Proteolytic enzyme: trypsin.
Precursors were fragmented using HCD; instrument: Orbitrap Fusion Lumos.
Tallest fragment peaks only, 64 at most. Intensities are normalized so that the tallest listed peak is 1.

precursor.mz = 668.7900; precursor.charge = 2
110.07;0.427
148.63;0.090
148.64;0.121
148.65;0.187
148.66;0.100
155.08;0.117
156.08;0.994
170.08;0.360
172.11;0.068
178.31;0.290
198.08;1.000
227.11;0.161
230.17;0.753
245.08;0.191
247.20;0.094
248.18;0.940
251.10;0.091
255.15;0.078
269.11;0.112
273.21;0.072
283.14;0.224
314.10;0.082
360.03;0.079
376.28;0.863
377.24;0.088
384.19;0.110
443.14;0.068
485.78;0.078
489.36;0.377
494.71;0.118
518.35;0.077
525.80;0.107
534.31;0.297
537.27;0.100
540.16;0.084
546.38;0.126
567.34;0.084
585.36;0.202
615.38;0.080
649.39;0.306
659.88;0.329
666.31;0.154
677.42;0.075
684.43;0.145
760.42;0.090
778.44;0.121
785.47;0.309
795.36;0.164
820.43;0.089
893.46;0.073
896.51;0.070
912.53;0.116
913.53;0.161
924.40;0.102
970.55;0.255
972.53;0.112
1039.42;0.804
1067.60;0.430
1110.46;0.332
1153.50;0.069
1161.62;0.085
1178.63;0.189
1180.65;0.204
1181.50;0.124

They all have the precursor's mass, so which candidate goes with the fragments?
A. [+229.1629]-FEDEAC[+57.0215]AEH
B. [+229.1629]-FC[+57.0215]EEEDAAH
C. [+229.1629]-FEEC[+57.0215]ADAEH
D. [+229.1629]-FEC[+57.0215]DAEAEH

B; [+229.1629]-FC[+57.0215]EEEDAAH.

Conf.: very high, 99%
Labelled peaks: {"immonium H": 110.07, "y1": 156.08, "y2": 227.11, "intact tag": 230.17, "b1": 377.24, "b2": 537.27, "b3": 666.31, "b4": 795.36, "b5": 924.40, "b6": 1039.42, "b7": 1110.46, "a8": 1153.50, "b8": 1181.50}